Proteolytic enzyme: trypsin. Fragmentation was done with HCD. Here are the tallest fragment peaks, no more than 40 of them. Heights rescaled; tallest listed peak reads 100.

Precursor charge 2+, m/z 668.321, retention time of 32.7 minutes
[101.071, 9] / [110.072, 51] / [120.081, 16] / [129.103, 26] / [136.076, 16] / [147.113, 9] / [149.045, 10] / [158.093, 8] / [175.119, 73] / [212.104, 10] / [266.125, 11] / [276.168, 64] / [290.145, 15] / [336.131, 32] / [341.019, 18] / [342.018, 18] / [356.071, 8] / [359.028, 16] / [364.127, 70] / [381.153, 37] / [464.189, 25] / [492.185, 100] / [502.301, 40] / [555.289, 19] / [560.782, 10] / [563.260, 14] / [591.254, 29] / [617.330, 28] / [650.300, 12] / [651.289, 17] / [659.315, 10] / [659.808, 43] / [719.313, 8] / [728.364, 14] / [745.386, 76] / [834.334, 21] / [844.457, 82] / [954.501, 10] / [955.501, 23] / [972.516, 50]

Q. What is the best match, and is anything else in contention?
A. [Gln->pyro-Glu]-QDHQVQDLVDR
Match probability: 99%

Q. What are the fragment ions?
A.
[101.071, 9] immonium Q / [110.072, 51] immonium H / [120.081, 16] ? / [129.103, 26] ? / [136.076, 16] ? / [147.113, 9] ? / [149.045, 10] ? / [158.093, 8] y1-NH3 / [175.119, 73] y1 / [212.104, 10] ? / [266.125, 11] HQ internal / [276.168, 64] ? / [290.145, 15] y2 / [336.131, 32] a3 / [341.019, 18] ? / [342.018, 18] ? / [356.071, 8] ? / [359.028, 16] ? / [364.127, 70] b3 / [381.153, 37] DHQ internal / [464.189, 25] a4 / [492.185, 100] b4 / [502.301, 40] y4 / [555.289, 19] y9(2+) / [560.782, 10] ? / [563.260, 14] a5 / [591.254, 29] b5 / [617.330, 28] y5 / [650.300, 12] ? / [651.289, 17] ? / [659.315, 10] prec-H2O(2+) / [659.808, 43] prec-NH3(2+) / [719.313, 8] b6 / [728.364, 14] y6-NH3 / [745.386, 76] y6 / [834.334, 21] b7 / [844.457, 82] y7 / [954.501, 10] y8-H2O / [955.501, 23] ? / [972.516, 50] y8

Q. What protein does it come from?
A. MICOS complex subunit MIC12 (MIC12, P38341), residues 45 to 55.

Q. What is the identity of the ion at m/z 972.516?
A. m/z 972.516, ion y8, the last 8 residues (QVQDLVDR), charge 1+.